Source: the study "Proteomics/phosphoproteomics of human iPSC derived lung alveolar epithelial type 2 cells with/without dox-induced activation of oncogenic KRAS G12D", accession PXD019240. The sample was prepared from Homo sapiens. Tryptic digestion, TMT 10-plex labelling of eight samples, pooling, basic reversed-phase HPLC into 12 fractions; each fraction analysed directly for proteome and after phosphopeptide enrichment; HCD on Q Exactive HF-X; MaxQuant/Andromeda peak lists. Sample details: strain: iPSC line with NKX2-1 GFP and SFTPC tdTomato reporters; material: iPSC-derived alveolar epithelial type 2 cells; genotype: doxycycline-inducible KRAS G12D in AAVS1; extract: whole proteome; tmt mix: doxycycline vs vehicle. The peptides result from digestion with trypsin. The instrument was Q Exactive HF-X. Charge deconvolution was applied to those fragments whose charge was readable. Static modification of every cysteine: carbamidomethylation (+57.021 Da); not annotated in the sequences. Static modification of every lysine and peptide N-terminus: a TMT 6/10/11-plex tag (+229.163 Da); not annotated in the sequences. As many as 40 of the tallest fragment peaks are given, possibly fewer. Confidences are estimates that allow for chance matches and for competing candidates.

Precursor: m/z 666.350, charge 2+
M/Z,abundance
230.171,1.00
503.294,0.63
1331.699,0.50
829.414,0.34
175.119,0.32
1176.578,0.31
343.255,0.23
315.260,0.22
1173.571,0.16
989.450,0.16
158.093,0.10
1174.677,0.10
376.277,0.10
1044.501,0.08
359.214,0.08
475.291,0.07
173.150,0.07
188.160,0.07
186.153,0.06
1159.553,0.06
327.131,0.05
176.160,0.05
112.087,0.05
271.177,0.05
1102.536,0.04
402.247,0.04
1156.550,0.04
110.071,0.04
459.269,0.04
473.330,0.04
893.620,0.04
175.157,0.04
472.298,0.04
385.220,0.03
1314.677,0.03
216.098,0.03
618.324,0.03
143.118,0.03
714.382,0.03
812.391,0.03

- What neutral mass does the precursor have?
  M = (m/z − 1.00728) × 2 = 1330.685 Da.

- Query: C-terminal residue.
  Arginine [R].

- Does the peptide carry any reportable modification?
  No reportable modification.

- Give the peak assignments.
  175.12 [y1+]; 402.25 [y4+]; 618.32 [y6+]; 989.45 [y9+]; 343.26 [b1+]; 714.38 [b4+]; 829.41 [b5+]; 1044.50 [b8+]; 158.09 [y1-NH3+]; 271.18 [y2-NH3+]; 385.22 [y4-NH3+]; 315.26 [a1+]; 475.29 [a2+]; 1331.70 [prec+]; 216.10 [int(TGG)]; 327.13 [int(PND)]; 112.09 [R-NH3 immonium]; 230.17 [cleaved tag]

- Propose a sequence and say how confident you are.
  ICPNDTGGLR [0.99]

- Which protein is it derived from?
  Semaphorin-3C (SEMA3C, Q99985), residues 265 to 274.

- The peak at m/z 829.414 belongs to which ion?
  For m/z 829.414, the assignment is b5+: the first 5 residues (ICPND), charge 1+.